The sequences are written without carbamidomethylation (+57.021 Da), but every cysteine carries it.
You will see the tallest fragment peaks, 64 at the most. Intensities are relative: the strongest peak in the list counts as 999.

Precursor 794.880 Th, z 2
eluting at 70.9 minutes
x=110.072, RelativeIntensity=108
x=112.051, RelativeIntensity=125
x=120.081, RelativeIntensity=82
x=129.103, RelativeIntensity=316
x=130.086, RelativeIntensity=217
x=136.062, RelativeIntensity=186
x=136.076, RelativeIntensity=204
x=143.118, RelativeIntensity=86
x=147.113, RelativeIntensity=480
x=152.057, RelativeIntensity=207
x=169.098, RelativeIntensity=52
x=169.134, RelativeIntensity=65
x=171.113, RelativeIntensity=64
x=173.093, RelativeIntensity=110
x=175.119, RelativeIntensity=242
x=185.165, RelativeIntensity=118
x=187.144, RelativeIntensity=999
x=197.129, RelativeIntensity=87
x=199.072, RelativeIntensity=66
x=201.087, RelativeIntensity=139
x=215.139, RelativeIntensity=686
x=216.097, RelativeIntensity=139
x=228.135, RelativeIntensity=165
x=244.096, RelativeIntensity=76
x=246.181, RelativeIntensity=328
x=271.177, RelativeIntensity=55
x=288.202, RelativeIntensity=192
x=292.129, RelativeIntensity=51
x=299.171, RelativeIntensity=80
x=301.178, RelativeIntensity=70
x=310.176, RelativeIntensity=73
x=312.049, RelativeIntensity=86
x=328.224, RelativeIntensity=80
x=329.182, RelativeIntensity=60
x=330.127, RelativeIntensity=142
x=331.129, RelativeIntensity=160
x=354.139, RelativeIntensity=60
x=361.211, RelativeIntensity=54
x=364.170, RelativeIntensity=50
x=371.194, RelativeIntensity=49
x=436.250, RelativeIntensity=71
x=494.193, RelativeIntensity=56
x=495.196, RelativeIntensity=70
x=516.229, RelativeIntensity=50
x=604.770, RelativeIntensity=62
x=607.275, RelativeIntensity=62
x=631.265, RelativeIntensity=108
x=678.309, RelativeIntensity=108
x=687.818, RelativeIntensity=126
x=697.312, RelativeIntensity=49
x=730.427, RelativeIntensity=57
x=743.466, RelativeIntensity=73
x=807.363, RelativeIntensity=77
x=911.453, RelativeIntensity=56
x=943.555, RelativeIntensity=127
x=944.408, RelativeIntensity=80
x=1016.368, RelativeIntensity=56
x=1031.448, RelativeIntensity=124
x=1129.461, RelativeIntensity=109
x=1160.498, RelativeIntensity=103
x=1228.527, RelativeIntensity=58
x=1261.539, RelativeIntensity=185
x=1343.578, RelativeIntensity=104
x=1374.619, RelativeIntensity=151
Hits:
  TILTESHEAMDDVK 99%
Calculated mass: 1587.7450 Da | Intensity explained: 59% | Protein: Lon protease homolog 2, peroxisomal (lonp-2, Q9XW87) | Residues: 298-311 | Species: Caenorhabditis elegans | Neutral mass: 1587.745 Da
Annotation:
- immonium H, 110.072
- y1-H2O, 129.103
- y1-NH3, 130.086
- y1, 147.113
- internal EA-CO, 173.093
- a2, 187.144
- b2-H2O, 197.129
- internal EA, 201.087
- b2, 215.139
- y2, 246.181
- b3, 328.224
- internal DDV, 330.127
- internal ESH, 354.139
- y3, 361.211
- y9++, 516.229
- y5, 607.275
- y11++, 631.265
- y6, 678.309
- y12++, 687.818
- y7, 807.363
- b8, 911.453
- y8, 944.408
- y9, 1031.448
- y10, 1160.498
- y11, 1261.539
- b12, 1343.578
- y12, 1374.619

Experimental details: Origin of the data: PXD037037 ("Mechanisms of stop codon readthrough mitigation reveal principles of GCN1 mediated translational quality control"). Species listed for the study: Caenorhabditis elegans and Homo sapiens. The peptides result from digestion with trypsin. MS/MS on Q Exactive HF, fragmentation by HCD.